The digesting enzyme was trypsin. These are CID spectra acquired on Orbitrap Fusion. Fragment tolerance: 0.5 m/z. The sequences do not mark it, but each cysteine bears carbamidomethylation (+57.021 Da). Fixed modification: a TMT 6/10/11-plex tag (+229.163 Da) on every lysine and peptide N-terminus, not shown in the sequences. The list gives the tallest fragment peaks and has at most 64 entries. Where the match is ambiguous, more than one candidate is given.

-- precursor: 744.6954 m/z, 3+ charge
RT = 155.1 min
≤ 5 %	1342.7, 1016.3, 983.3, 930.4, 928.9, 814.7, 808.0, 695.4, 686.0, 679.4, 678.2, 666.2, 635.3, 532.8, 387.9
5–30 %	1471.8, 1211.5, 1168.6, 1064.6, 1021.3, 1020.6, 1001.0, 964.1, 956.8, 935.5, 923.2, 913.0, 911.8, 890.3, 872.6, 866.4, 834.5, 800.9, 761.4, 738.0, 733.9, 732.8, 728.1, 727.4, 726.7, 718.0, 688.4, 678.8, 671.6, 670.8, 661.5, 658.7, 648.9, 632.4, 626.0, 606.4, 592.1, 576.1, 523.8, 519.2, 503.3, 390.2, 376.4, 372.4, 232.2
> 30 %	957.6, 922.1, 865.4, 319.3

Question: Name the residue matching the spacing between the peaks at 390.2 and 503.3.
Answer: Taking the difference yields 113.1, in agreement with leucine or isoleucine (L/I), residue mass 113.1.

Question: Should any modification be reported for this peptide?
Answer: No modifications to list.

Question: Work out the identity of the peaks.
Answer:
- 957.6: b14++
- 922.1: b13++
- 319.3: y3
- 865.4: b12++
- 390.2: y4
- 606.4: b8++
- 1001.0: b15++
- 1064.6: b7
- 503.3: y5
- 800.9: b11++
- 890.3: y8
- 232.2: y2
- 632.4: y6
- 1471.8: b10
- 761.4: y7
- 834.5: b5
- 1211.5: b8
- 1020.6: b16-H2O++
- 727.4: b10-H2O++
- 935.5: b6
- 1168.6: y10
- 1342.7: b9

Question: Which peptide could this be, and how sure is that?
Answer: VYDNLTEFMEEELASGR - very high, 99%

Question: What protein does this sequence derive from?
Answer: Radical SAM protein (PAPYR_8492, A0ABQ8UAH3), residues 79 to 95.

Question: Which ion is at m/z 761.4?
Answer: The peak at m/z 761.4 belongs to y7, i.e. the last 7 residues (EELASGR), charge 1+.